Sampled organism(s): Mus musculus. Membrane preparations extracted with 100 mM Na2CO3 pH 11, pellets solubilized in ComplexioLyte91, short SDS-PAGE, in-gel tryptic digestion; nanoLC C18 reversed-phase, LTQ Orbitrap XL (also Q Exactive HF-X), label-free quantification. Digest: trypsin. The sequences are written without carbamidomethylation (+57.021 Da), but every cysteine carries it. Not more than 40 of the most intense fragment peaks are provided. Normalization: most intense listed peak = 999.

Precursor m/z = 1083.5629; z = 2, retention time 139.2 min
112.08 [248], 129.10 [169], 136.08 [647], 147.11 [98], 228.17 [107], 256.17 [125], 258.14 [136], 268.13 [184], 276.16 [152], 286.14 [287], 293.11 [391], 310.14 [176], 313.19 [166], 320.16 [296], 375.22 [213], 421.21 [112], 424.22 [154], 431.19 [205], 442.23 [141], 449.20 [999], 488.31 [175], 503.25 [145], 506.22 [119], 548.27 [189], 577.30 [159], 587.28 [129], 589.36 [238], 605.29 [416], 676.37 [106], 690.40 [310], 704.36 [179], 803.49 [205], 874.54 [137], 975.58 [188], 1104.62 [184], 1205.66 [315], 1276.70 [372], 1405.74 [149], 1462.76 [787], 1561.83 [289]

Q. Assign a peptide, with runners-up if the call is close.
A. GVYEK(+27.99)VGEATETALTTLVEK
Conf.: 0.90

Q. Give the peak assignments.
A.
y1: 147.11
y2: 276.16
y3: 375.22
y4: 488.31
y5: 589.36
y6: 690.40
y7: 803.49
y9: 975.58
y10: 1104.62
y11: 1205.66
y12: 1276.70
y13: 1405.74
y14: 1462.76
y15: 1561.83
b3: 320.16
b4: 449.20
b5: 605.29
b6: 704.36
y2-H2O: 258.14
b4-H2O: 431.19
b5-H2O: 587.28
a2: 129.10
a4: 421.21
a5: 577.30
a6: 676.37
int. K(+27.99)V-CO: 228.17
int. K(+27.99)V: 256.17
int. EK(+27.99)-H2O: 268.13
int. EK(+27.99): 286.14
int. YE: 293.11
int. K(+27.99)VG: 313.19
int. EK(+27.99)VG: 442.23
int. VYEK(+27.99): 548.27
immonium Y: 136.08

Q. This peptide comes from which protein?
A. Sarcoplasmic/endoplasmic reticulum calcium ATPase 1 (Atp2a1, Q8R429), residues 432 to 451.

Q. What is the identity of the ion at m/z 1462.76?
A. m/z 1462.76, ion y14, the last 14 residues (GEATETALTTLVEK), charge 1+.

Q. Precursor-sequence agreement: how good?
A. The m/z should be 1083.5624 in theory, so the error is +0.4 ppm.

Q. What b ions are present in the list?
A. b3, b4, b5 and b6.